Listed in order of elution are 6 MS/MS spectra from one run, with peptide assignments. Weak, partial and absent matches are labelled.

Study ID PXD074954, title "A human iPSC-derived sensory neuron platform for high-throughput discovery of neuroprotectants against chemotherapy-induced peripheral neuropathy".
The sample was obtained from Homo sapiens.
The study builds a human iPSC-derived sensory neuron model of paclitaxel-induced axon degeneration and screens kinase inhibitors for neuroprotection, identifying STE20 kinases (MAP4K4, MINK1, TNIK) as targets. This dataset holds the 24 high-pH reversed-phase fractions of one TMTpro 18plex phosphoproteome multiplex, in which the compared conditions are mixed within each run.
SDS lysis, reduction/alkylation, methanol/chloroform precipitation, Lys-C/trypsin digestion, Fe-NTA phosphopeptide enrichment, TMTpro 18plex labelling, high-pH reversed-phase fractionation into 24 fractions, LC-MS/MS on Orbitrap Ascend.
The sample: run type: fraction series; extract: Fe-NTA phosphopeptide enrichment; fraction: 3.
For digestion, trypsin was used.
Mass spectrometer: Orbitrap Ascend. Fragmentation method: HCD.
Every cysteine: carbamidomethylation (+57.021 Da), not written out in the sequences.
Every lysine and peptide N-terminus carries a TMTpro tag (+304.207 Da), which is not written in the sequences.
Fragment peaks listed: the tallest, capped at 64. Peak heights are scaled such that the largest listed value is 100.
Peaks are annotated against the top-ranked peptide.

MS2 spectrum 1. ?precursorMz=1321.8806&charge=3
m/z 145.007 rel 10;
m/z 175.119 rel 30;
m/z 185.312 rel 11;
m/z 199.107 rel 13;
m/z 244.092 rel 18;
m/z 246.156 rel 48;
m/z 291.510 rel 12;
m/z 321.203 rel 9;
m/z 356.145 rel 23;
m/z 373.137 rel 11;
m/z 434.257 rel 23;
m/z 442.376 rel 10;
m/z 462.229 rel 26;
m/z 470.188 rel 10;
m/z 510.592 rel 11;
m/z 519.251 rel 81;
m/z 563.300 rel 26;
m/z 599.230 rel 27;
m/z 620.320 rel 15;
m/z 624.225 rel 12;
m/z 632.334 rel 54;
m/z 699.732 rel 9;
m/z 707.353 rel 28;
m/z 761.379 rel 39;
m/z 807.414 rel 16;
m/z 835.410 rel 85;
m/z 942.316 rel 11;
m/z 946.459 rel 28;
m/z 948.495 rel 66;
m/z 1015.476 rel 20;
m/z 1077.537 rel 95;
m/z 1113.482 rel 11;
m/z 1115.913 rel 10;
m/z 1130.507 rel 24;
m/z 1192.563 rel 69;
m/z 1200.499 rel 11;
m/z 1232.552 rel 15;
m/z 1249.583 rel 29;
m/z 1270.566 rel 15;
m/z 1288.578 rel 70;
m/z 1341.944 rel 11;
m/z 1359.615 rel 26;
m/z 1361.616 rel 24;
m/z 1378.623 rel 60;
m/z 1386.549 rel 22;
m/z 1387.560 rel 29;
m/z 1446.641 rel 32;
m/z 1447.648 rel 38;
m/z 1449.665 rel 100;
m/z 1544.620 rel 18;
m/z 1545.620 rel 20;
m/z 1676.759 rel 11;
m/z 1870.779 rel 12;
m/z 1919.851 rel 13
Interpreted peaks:
y1 175.119
y2 246.156
y4 462.229
y5 519.251
y6 632.334
y7 761.379
y9 946.459
y15 1544.620
y26++ 1386.549
b1 434.257
b2 563.300
b3 620.320
b4 707.353
b5 835.410
b6 948.495
b7 1077.537
b8 1192.563
b9 1249.583
b10 1378.623
b11 1449.665
y10-H2O 1015.476
y11-H2O 1130.507
y13-H2O 1288.578
y14-H2O 1359.615
y15-H3PO4 1446.641
b9-NH3 1232.552
a5 807.414
int. EN 244.092
int. PEE 356.145
int. EEN 373.137
int. PEEN 470.188
int. PEENE 599.230
y15-H3PO4 isotope 1447.648
y15 isotope 1545.620
Sequence: EEGSQLEN[Deamidated]GEAPEENENEES[Phospho]AGTDSGQELGSEAR
Posterior probability: 0.90
Chemical formula: C147[13C]7H241N42[15N]2O76P | Neutral mass: 3962.620 Da

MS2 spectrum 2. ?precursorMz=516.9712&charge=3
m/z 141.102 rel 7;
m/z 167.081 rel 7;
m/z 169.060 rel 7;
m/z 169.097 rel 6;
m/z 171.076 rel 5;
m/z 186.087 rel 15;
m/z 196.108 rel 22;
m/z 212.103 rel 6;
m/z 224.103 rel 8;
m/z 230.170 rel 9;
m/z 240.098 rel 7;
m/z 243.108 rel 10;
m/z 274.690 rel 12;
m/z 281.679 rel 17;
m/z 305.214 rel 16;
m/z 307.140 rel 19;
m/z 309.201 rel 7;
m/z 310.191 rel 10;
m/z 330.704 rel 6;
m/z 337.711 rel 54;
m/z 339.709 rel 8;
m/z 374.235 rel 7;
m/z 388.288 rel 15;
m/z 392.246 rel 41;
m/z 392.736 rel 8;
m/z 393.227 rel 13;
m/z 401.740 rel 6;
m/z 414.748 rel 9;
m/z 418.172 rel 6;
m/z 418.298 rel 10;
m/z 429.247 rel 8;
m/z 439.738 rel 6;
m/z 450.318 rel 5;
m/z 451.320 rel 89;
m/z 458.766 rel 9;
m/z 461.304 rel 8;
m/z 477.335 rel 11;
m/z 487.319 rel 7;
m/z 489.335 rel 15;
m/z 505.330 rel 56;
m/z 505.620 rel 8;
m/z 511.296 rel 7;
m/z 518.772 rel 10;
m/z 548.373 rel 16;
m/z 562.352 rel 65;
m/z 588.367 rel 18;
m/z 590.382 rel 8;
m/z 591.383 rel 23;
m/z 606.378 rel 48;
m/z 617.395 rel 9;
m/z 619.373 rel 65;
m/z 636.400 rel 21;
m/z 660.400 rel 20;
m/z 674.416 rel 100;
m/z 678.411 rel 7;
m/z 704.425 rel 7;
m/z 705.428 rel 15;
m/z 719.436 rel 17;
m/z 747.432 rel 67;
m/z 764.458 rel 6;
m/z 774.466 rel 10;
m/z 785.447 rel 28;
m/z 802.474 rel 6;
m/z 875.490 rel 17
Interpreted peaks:
y1 451.320
y2 548.373
y2++ 274.690
y3 617.395
y3++ 309.201
y4 674.416
y4++ 337.711
y5 802.474
y5++ 401.740
b1 392.246
b2 505.330
b3 562.352
b4 619.373
b5 747.432
b6 875.490
y5-NH3 785.447
y5-H2O++ 392.736
y5-NH3++ 393.227
b2-H2O 487.319
a2 477.335
a4 591.383
a5 719.436
precursor-NH3+++ 511.296
int. S[Dehydrated]P 167.081
int. GQ 186.087
int. GS[Dehydrated]P 224.103
int. GGQ 243.108
whole tag 305.214
Sequence: SLGGQQGS[Dehydrated]PK
Posterior probability: 0.90
Chemical formula: C55[13C]14H115N15[15N]4O20 | Neutral mass: 1547.892 Da

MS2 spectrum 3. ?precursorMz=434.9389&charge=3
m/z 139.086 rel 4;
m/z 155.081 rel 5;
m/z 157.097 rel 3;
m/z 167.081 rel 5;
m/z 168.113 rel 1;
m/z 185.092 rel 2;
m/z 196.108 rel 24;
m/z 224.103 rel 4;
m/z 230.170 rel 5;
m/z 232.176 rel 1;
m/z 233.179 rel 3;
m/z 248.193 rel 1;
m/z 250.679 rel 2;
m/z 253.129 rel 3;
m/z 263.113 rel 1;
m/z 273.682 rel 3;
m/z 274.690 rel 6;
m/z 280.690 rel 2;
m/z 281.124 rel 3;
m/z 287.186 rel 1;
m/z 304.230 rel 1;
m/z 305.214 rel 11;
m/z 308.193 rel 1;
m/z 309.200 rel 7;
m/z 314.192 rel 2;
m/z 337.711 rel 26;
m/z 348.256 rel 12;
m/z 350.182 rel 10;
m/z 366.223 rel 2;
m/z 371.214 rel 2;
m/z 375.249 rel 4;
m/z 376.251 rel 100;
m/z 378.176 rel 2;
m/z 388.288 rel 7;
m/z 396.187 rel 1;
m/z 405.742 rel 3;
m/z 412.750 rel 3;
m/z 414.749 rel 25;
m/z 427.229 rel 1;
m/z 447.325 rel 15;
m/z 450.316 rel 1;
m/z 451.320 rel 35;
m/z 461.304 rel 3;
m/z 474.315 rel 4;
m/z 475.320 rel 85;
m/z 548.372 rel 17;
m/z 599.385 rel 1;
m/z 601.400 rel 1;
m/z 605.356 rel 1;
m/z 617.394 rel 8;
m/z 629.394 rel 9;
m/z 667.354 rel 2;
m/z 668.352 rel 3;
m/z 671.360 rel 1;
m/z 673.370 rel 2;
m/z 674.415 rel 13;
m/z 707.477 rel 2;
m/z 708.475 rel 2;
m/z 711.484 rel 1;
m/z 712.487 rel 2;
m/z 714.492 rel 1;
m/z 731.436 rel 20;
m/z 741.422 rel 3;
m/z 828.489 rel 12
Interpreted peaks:
y1 451.320
y2 548.372
y2++ 274.690
y3 617.394
y3++ 309.200
y4 674.415
y4++ 337.711
y5 731.436
y5++ 366.223
y6 828.489
y6++ 414.749
b1 376.251
b2 475.320
b4 629.394
y3-H2O 599.385
y6-H2O++ 405.742
a1 348.256
a2 447.325
a4 601.400
int. S[Dehydrated]P-CO 139.086
int. PG 155.081
int. S[Dehydrated]P 167.081
int. GS[Dehydrated]P 224.103
int. PGGS[Dehydrated] 281.124
int. PGGS[Dehydrated]P 378.176
whole tag 305.214
Sequence: AVPGGS[Dehydrated]PK
Posterior probability: 0.90
Chemical formula: C47[13C]14H101N11[15N]4O15 | Neutral mass: 1301.795 Da

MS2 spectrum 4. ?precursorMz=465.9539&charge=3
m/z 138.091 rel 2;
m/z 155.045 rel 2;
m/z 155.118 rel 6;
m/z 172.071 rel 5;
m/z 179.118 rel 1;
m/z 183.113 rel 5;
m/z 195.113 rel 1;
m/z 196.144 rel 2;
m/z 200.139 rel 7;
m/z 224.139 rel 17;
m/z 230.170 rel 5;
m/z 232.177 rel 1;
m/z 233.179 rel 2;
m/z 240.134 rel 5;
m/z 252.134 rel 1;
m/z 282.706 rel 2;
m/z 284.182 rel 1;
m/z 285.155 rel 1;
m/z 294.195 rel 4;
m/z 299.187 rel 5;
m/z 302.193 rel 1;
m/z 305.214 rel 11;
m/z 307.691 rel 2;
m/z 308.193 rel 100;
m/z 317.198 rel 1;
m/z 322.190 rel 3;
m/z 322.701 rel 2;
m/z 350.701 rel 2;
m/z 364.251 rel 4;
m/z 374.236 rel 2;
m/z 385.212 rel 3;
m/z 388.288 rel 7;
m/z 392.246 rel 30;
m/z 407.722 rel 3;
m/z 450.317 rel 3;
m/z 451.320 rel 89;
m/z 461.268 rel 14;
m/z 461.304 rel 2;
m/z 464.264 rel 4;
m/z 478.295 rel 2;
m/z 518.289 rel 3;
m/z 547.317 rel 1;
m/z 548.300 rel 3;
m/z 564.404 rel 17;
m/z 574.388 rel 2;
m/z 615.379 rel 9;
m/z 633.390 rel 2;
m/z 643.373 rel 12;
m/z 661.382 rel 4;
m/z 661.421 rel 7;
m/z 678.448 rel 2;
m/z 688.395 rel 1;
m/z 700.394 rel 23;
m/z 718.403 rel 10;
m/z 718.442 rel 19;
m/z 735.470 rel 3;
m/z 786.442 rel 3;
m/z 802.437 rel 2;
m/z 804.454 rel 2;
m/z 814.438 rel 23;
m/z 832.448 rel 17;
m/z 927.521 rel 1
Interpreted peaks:
y1 451.320
y2 564.404
y2++ 282.706
y3 678.448
y4 735.470
b1 392.246
b2 461.268
b3 548.300
b4 661.382
b5 718.403
b6 832.448
y3-NH3 661.421
y4-NH3 718.442
b4-H2O 643.373
b5-H2O 700.394
b6-H2O 814.438
b7-H2O 927.521
a1 364.251
a4 633.390
a6 804.454
int. GN 172.071
int. LGN 285.155
whole tag 305.214
Sequence: SS[Dehydrated]SLGNLK
Posterior probability: 0.50
Could also be: SSS[Dehydrated]LGNLK [0.30]
Same sequence; the site is what is uncertain.
Neutral mass: 1394.840 Da

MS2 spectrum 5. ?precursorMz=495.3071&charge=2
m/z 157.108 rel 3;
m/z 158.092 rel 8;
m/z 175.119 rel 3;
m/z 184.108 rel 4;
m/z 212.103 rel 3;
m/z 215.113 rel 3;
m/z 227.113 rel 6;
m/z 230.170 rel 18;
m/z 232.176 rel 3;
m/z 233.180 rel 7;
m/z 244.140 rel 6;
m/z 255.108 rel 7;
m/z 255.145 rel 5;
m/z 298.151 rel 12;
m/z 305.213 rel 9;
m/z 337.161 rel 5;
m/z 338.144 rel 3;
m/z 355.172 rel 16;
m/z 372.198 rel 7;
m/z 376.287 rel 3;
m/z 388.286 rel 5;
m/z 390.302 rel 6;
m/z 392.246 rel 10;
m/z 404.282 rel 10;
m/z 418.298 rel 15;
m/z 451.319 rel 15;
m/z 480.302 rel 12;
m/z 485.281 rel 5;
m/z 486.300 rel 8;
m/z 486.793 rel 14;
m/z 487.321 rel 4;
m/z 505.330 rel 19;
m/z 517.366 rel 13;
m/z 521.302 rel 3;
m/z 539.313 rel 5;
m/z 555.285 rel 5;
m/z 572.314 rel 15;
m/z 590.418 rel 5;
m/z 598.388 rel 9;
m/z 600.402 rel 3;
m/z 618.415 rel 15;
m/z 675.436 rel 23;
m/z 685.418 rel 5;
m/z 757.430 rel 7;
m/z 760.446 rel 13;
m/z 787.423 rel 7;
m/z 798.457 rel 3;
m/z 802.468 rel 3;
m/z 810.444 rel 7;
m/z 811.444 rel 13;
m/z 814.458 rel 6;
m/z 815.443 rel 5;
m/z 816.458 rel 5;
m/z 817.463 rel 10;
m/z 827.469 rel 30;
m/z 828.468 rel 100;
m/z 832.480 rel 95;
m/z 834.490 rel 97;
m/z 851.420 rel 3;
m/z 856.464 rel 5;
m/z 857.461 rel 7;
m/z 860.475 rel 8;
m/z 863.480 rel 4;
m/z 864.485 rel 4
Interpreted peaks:
y1 175.119
y2 244.140
y4 372.198
y5 485.281
y6 572.314
b1 418.298
b2 505.330
b3 618.415
b4 675.436
y1-H2O 157.108
y1-NH3 158.092
y2-NH3 227.113
y3-NH3 298.151
y4-NH3 355.172
y6-NH3 555.285
b2-H2O 487.321
b3-H2O 600.402
a1 390.302
a3 590.418
precursor-H2O++ 486.300
precursor-NH3++ 486.793
whole tag 305.213
Sequence: LSLGAS[Dehydrated]R
Posterior probability: 0.45
Could also be: ISLGAS[Dehydrated]R [0.45]
The I/L forms fit the peaks equally well.
Neutral mass: 988.600 Da

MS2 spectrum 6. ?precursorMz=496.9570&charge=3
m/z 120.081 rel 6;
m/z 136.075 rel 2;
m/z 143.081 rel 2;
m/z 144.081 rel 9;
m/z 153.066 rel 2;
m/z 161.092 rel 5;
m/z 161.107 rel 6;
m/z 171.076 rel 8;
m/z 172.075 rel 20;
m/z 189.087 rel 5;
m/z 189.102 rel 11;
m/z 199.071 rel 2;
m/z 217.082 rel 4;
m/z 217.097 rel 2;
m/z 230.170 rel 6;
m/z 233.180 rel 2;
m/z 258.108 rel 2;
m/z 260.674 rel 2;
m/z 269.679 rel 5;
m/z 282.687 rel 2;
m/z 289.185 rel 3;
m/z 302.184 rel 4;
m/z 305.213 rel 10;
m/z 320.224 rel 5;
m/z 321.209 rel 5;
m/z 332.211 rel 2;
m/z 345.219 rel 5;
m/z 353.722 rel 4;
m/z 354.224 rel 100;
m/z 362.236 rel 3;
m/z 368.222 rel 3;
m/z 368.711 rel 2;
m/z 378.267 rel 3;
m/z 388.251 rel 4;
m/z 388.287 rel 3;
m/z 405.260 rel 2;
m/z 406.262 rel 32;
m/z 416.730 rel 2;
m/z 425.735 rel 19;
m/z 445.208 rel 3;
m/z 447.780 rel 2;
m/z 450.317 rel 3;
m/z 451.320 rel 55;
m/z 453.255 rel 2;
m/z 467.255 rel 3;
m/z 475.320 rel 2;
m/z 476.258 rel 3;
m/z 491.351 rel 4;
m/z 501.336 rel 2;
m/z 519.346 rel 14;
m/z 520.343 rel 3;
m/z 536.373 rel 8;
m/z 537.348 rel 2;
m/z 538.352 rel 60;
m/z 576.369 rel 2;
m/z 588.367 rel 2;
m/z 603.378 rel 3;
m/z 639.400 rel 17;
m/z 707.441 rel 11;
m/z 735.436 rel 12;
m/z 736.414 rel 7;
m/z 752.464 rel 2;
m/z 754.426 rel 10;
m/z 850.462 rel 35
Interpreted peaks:
y1 451.320
y2 538.352
y2++ 269.679
y3 639.400
y4 754.426
b1 406.262
b2 519.346
b3 588.367
b4 735.436
b5 850.462
y2-H2O 520.343
y2-H2O++ 260.674
y4-H2O 736.414
y4-H2O++ 368.711
b2-H2O 501.336
a1 378.267
a2 491.351
a4 707.441
int. TS-CO 161.092
int. TS-H2O 171.076
int. TS 189.087
int. S[Dehydrated]F-CO 189.102
int. DT-H2O 199.071
int. DT 217.082
int. S[Dehydrated]F 217.097
int. LS[Dehydrated]FD 445.208
Imm-F 120.081
whole tag 305.213
Sequence: TLS[Dehydrated]FDTSK
Posterior probability: 0.90
Chemical formula: C55[13C]14H111N11[15N]4O20 | Neutral mass: 1487.849 Da